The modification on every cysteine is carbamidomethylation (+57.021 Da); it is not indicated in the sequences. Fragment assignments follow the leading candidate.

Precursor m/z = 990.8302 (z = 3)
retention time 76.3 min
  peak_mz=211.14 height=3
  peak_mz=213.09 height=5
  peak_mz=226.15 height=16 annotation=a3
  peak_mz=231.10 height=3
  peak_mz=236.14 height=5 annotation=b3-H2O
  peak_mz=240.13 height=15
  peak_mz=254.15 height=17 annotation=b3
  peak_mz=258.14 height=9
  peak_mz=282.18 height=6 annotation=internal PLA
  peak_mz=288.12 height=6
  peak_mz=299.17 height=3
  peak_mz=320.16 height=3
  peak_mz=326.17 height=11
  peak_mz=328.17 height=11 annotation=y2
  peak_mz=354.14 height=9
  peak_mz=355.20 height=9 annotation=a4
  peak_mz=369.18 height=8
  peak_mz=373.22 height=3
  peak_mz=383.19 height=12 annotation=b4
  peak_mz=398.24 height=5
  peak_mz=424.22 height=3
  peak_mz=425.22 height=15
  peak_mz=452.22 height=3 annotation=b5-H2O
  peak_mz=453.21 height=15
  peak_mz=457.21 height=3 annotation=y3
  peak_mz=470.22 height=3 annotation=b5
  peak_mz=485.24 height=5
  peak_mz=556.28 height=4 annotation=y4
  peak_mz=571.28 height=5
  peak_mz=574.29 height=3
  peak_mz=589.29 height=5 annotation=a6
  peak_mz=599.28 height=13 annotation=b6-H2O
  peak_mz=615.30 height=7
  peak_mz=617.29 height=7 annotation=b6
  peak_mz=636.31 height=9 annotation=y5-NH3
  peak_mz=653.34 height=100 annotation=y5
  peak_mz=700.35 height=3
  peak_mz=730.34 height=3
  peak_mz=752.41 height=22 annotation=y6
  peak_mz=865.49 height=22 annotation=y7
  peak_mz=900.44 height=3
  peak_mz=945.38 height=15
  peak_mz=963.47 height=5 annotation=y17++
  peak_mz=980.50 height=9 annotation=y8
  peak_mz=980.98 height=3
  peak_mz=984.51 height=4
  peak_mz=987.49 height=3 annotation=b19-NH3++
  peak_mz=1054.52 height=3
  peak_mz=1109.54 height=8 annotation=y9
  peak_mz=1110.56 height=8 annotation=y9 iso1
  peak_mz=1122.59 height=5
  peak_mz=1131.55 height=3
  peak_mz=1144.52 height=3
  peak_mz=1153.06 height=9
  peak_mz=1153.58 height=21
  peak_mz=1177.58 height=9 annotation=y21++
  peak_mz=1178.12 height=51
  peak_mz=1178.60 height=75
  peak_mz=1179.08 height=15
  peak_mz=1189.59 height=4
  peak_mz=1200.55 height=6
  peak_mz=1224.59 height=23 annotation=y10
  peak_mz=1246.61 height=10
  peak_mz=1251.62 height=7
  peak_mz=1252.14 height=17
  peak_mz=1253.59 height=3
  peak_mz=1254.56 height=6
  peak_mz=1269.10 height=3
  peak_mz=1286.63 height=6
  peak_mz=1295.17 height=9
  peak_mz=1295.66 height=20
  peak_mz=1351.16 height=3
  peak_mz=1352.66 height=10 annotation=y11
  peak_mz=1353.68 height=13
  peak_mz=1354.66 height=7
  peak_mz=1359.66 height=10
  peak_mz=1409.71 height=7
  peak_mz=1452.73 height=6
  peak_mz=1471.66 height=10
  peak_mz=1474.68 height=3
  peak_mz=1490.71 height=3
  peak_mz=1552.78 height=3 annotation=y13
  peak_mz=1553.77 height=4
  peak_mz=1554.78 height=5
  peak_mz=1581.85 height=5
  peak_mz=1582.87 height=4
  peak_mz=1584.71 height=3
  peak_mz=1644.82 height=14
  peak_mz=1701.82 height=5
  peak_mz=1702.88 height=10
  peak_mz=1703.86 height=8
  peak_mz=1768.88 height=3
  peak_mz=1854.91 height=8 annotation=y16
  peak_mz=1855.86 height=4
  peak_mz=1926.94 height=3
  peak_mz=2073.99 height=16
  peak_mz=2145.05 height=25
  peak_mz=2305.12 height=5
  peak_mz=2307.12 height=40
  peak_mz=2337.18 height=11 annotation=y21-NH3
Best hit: GPVESFPLAFASSQTVKDEDIVPVEH[Oxidation]R
Estimated probability: 75%
Precursor neutral mass: 2969.469 Da

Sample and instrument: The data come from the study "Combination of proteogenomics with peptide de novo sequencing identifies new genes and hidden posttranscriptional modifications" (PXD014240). The analysed material came from Sordaria macrospora. Experimental condition: strain: R19027 (wild type); genotype: wild type; genome: PRJNA391581; material: mycelium; time: 7 days; medium: BMM liquid medium; method: trypsin digestion, pH 8. Digestion enzyme: trypsin.